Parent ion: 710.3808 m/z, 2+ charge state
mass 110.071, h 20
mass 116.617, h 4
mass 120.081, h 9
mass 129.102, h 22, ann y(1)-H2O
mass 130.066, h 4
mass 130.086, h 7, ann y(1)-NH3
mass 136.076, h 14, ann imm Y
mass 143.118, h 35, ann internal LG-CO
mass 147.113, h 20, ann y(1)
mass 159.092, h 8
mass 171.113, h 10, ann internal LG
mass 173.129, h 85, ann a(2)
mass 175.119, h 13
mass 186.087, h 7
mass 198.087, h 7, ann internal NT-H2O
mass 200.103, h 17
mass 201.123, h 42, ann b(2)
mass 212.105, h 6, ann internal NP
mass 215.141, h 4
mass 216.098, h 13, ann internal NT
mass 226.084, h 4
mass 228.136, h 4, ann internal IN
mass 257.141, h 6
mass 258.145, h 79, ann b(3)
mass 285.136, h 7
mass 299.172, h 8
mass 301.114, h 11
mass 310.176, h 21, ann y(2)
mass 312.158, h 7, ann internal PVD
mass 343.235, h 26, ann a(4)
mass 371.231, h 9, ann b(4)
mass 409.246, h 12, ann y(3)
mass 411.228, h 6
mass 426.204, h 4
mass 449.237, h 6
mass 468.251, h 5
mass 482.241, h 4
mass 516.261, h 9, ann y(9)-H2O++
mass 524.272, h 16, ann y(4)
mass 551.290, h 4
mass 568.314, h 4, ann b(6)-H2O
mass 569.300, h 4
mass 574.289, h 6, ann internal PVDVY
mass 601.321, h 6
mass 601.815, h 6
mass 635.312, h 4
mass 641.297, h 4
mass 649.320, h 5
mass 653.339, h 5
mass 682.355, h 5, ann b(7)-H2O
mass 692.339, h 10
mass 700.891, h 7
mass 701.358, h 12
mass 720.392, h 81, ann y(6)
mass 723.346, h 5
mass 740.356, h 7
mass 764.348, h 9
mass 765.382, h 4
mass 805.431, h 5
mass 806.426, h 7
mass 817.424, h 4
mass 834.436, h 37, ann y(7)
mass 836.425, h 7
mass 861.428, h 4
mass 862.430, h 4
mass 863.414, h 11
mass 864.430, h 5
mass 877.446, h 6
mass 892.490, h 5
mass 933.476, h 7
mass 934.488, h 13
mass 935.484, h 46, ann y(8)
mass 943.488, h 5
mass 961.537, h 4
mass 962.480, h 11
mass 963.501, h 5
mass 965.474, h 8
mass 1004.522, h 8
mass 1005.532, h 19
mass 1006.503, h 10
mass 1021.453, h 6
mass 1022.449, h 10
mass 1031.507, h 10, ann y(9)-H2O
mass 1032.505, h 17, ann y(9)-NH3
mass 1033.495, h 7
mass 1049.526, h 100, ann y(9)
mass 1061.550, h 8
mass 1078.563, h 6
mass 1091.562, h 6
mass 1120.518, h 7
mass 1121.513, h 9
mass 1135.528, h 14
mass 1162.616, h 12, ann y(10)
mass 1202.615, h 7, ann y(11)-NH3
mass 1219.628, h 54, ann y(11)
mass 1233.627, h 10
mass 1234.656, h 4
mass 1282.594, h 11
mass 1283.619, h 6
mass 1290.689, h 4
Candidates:
* SLGINTNPVDVYK - 0.99
Mods: none
Formula: C63H102N16O21
Precursor error: +4.6 ppm
Explained intensity: 62%
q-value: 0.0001
Likely also present: QNPSFTYEVVVVDDGSKDK (3+, m/z 709.68): y(6) 649.320, y(7) 764.348, y(8) 863.414, y(9) 962.480, y(10) 1061.550

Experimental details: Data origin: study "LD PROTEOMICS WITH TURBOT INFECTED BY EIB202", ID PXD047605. Species of origin: Scophthalmus maximus. Proteins were digested with trypsin. Instrument: Q Exactive HF; fragmentation: HCD.